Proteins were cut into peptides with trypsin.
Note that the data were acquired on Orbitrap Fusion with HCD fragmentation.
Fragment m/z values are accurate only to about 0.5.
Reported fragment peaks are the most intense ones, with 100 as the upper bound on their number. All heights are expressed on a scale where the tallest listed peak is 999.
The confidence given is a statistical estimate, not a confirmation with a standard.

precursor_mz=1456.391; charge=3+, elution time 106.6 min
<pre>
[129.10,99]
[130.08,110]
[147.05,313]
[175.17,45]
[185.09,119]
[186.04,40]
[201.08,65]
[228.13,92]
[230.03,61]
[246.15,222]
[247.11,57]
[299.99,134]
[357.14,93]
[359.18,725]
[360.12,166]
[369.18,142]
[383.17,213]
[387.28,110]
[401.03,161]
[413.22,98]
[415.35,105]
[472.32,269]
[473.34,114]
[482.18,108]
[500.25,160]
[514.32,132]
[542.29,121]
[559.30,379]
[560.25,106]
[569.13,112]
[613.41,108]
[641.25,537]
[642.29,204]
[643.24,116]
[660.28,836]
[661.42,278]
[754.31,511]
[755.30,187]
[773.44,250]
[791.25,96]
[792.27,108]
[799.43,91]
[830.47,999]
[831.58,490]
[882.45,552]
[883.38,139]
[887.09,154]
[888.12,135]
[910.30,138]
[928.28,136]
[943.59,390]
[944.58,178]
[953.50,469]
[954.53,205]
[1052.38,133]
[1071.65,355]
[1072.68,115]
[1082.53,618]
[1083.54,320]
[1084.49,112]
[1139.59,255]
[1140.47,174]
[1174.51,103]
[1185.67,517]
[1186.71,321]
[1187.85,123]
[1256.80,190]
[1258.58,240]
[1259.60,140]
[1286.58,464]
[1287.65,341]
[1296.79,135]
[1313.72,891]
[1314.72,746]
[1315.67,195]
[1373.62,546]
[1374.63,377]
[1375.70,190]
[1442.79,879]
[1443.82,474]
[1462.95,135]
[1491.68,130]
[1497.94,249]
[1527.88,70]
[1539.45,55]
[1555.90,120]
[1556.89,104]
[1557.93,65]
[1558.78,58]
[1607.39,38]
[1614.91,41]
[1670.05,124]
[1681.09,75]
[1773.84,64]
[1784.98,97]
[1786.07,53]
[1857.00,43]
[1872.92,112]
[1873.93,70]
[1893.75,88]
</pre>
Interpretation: IYQHVLQAEGFSPSDTVFFDDNADNIEGANQLGITSILVK selected as M+1
Confidence: likely, 70%
Not ruled out: IYQHVLQAEGFSPSDTVFFDDN[Deamidated]ADNIEGANQLGITSILVK (long shot, 15%); none of these (long shot, 15%)
Either deamidation, or the instrument picked a heavier isotope.
Observed mass: 4366.151 Da (M+1 peak)
Peaks accounted for (top candidate):
m/z 129.10: y1-18
m/z 130.08: y1-17
m/z 147.05: y1
m/z 228.13: y2-18
m/z 246.15: y2
m/z 359.18: y3
m/z 360.12: y3 M+1
m/z 387.28: y7(2+) or b3-18
m/z 472.32: y4
m/z 473.34: y4 M+1
m/z 542.29: b4 or y5-17
m/z 559.30: y5
m/z 560.25: y5 M+1
m/z 641.25: b5
m/z 642.29: b5 M+1
m/z 660.28: y6
m/z 661.42: y6 M+1
m/z 754.31: b6
m/z 755.30: b6 M+1
m/z 773.44: y7
m/z 830.47: y8
m/z 831.58: y8 M+1
m/z 882.45: b7
m/z 883.38: b7 M+1
m/z 943.59: y9
m/z 944.58: y9 M+1
m/z 953.50: b8
m/z 954.53: b8 M+1
m/z 1071.65: y10
m/z 1072.68: y10 M+1
m/z 1082.53: b9
m/z 1083.54: b9 M+1
m/z 1139.59: b10
m/z 1140.47: b10 M+1
m/z 1174.51: y22(2+)
m/z 1185.67: y11
m/z 1186.71: y11 M+1
m/z 1256.80: y12
m/z 1258.58: a11
m/z 1286.58: b11
m/z 1287.65: b11 M+1
m/z 1296.79: y13-17 or y24(2+)
m/z 1313.72: y13
m/z 1314.72: y13 M+1
m/z 1373.62: b12
m/z 1374.63: b12 M+1
m/z 1442.79: y14
m/z 1443.82: y14 M+1
m/z 1462.95: b26(2+)
m/z 1555.90: y15
m/z 1556.89: y15 M+1
m/z 1773.84: b16
m/z 1784.98: y17
m/z 1786.07: y17 M+1
m/z 1872.92: b17
m/z 1873.93: b17 M+1